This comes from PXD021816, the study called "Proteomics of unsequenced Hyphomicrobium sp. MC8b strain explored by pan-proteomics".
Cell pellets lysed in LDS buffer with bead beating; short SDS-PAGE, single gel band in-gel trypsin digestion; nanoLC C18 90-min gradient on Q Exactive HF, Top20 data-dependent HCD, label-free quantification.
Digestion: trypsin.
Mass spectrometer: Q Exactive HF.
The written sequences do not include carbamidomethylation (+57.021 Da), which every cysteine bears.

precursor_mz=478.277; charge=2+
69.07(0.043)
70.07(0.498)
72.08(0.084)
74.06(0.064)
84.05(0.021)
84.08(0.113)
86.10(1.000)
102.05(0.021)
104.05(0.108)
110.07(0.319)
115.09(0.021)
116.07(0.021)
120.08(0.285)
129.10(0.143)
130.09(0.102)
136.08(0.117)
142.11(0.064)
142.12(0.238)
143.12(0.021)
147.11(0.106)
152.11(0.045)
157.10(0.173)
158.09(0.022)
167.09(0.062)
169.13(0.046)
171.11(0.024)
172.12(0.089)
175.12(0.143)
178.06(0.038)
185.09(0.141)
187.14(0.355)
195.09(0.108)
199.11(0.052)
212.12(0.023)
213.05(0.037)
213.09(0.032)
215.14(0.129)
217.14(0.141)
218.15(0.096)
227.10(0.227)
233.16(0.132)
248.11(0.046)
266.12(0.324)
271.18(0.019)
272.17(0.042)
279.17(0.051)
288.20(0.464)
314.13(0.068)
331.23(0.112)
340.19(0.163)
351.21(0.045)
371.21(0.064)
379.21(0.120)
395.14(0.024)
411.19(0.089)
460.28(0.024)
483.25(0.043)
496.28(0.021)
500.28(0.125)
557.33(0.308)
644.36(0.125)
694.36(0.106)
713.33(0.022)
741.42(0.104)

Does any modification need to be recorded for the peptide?
No, none to report.

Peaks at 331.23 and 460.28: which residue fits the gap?
The observed gap, 129.05, agrees with the residue mass of glutamate (E), 129.04.

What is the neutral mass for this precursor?
Subtract 1.00728 from the m/z and multiply the result by 2: 954.539 Da.

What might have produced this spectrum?
ITPSPEIAK
Confidence: secure, 99%
Alternatives: none

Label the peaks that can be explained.
70.07 -> imm. P; 74.06 -> imm. T; 84.05 -> imm. E-18; 84.08 -> imm. K-17; 86.10 -> imm. L/I; 102.05 -> imm. E; 129.10 -> y1-18; 130.09 -> y1-17; 147.11 -> y1; 187.14 -> a2; 215.14 -> b2; 218.15 -> y2; 279.17 -> y5^2; 314.13 -> int SPE; 331.23 -> y3; 340.19 -> int PEI; 371.21 -> y7^2; 411.19 -> int PSPE; 460.28 -> y4; 496.28 -> b5; 557.33 -> y5; 644.36 -> y6; 741.42 -> y7

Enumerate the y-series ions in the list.
y1, y2, y3, y4, y5, y6 and y7.

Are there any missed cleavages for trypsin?
Zero missed sites.